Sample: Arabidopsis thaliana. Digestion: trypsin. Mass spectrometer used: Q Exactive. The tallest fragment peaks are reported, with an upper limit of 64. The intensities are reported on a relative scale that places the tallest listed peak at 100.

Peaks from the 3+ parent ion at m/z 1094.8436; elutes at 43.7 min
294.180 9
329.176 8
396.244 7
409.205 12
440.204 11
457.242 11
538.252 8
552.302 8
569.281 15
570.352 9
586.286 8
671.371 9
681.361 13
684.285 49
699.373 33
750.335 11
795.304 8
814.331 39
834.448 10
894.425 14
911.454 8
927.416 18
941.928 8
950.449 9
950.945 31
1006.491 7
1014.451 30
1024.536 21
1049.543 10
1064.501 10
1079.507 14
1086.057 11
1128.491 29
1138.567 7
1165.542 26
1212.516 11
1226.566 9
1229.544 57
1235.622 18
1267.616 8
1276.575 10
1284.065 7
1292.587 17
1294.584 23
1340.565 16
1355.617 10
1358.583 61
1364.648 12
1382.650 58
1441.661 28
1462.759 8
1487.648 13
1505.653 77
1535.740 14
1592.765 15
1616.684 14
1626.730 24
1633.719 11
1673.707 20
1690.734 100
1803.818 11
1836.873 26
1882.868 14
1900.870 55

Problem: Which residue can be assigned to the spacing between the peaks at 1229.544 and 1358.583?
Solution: The spacing of 129.039 matches glutamate (E), whose residue mass is 129.043.

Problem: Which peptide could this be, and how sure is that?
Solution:
1. AGLSQIEPDINEDPIGQFETNSIEM(+15.99)EDFK [0.98]

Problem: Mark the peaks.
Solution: 1690.734 y14, 1505.653 y12, 1358.583 y11, 1382.650 b13, 1229.544 y10, 1900.870 y16, 684.285 int(PDINED), 814.331 y6, 699.373 b7, 950.945 y16 2+, 1014.451 y8, 1128.491 y9, 1441.661 y12-CH4SO, 1165.542 y10-CH4SO, 1836.873 y16-CH4SO, 1626.730 y14-CH4SO, 1294.584 y11-CH4SO, 1024.536 b10, 1673.707 y14-NH3, 927.416 y7, 1292.587 y22 2+, 1340.565 y11-H2O, 1592.765 b15, 1882.868 y16-H2O, 1616.684 y13-NH3, 894.425 b9-NH3, 681.361 b7-H2O, 1487.648 y12-H2O, 409.205 y3, 1364.648 b13-H2O, 1633.719 y13, 1803.818 y15, 750.335 y6-CH4SO, 1212.516 y10-NH3, 457.242 b5, 1064.501 y9-CH4SO, 671.371 a7, 294.180 y2, 950.449 y8-CH4SO, 911.454 b9, 941.928 y16-H2O 2+, 538.252 y4, 1267.616 b12, 1138.567 b11, 1284.065 y22-NH3 2+

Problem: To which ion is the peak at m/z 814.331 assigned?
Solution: The peak at m/z 814.331 belongs to y6, i.e. the last 6 residues (EMEDFK), charge 1+.

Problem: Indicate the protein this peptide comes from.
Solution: Photosynthetic NDH subunit of subcomplex B 5, chloroplastic (PNSB5, Q9FG89), residues 50 to 78 (other genes whose proteins hold it: 2).